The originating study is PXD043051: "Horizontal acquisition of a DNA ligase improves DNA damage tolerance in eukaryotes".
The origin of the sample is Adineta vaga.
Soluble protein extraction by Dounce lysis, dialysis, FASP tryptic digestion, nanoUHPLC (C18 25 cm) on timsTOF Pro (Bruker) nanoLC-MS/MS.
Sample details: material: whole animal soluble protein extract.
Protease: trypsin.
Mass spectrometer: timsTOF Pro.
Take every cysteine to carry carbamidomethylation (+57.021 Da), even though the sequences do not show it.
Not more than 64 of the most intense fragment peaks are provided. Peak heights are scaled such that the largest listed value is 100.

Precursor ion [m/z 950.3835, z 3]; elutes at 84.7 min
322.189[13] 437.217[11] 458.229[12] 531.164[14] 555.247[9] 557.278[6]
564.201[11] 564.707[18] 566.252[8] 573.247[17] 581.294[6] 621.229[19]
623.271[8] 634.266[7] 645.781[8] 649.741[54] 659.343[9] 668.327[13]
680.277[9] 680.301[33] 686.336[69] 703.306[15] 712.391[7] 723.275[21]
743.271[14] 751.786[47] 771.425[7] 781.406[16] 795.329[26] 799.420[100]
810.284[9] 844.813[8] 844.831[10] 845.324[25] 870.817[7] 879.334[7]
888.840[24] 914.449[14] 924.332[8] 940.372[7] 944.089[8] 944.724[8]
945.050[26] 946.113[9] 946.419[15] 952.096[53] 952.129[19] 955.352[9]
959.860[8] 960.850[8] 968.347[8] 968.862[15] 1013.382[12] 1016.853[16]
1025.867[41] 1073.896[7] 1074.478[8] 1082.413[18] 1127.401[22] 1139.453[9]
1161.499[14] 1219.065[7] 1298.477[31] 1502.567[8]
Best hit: LSEQDLIDCSWGFGNN[Deamidated]GCDGGEDFR (75%)
Neutral mass: 2848.129 Da
Fragment ions: 322.189 y2, 437.217 y3, 566.252 y4, 623.271 y5, 680.301 y6, 795.329 y7, 955.352 y8, 1127.401 y10, 564.201 y10 2+, 621.229 y11 2+, 1298.477 y12, 649.741 y12 2+, 723.275 y13 2+, 1502.567 y14, 751.786 y14 2+, 844.831 y15 2+, 968.347 y17 2+, 1025.867 y18 2+, 1082.413 y19 2+, 458.229 b4, 573.247 b5, 686.336 b6, 799.420 b7, 914.449 b8, 1074.478 b9, 1161.499 b10, 743.271 y14-NH3 2+, 879.334 y16-H2O 2+, 959.860 y17-NH3 2+, 1016.853 y18-H2O 2+, 1073.896 y19-NH3 2+, 555.247 b5-H2O, 668.327 b6-H2O, 781.406 b7-H2O, 771.425 a7, 944.724 prec-NH3 3+